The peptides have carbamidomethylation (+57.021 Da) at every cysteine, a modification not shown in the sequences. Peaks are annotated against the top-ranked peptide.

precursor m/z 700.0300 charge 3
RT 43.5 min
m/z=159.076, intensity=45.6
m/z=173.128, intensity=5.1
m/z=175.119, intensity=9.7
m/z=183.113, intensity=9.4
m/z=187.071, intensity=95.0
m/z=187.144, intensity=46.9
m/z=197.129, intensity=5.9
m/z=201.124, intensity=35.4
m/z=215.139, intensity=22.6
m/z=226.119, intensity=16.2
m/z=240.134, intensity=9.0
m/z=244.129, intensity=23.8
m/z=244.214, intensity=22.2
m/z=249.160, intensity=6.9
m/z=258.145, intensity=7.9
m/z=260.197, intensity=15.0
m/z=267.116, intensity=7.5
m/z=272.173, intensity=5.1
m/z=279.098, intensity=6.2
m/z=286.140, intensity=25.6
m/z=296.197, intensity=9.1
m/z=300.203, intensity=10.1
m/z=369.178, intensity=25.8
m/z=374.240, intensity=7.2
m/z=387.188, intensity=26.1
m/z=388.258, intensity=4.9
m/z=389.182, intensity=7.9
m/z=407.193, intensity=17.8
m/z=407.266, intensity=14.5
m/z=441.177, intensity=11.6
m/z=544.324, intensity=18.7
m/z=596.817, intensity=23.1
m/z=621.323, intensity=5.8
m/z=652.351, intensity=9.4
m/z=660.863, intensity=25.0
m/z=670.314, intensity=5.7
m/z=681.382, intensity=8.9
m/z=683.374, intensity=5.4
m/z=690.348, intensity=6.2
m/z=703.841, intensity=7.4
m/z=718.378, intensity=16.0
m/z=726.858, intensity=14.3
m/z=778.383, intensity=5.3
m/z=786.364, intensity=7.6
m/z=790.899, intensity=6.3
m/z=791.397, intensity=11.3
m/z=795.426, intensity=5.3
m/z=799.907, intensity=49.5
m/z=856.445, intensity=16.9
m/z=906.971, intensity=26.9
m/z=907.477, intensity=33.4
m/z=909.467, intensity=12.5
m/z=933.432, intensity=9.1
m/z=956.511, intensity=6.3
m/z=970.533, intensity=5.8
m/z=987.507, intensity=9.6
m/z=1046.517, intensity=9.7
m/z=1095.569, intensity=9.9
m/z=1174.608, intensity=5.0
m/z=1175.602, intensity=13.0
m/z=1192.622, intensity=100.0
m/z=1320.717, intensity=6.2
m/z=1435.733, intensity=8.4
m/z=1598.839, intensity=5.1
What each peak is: 159.08 a2; 173.13 int(VT-CO); 183.11 int(VT-H2O); 187.07 b2; 187.14 int(TI-CO); 197.13 int(TI-H2O); 201.12 int(VT); 215.14 int(TI); 244.13 int(DK); 258.15 a3; 260.20 y2; 279.10 int(YD); 286.14 b3; 369.18 b4-H2O; 387.19 b4; 407.19 int(YDK); 407.27 y3; 544.32 y4; 596.82 y10++; 652.35 y11-NH3++; 660.86 y11++; 681.38 y5; 718.38 y12++; 790.90 y13-H2O++; 791.40 y13-NH3++; 795.43 y6; 799.91 y13++; 856.45 y14++; 906.97 y15++; 907.48 y15++ M+1; 909.47 y7; 956.51 y16++; 1095.57 y9; 1174.61 y10-H2O; 1175.60 y10-NH3; 1192.62 y10; 1320.72 y11; 1435.73 y12
Likeliest peptide: GEVTIYDKPSVNNHHFIK - 0.99
Elemental formula: C95H144N26O28
Error: +1.8 ppm
Bond coverage: 14 of 17
Source protein: START domain-containing protein (EHI_161070, C4M2S3)
Residues: 42-59
Neutral mass: 2097.068 Da
Order not fixed by the main ion series: G1-E2, S10-V11, I17-K18

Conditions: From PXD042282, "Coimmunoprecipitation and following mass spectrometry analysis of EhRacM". The sample was obtained from Entamoeba histolytica HM-1:IMSS. Conditions of this sample: strain: HM-1:IMSS; material: trophozoites; genotype: HA-EhRacM overexpression; treatment: DSP crosslinking; medium: BIS medium; extract: anti-HA co-immunoprecipitation eluate. Enzyme used for proteolysis: trypsin. Acquisition was done on Orbitrap Fusion Lumos.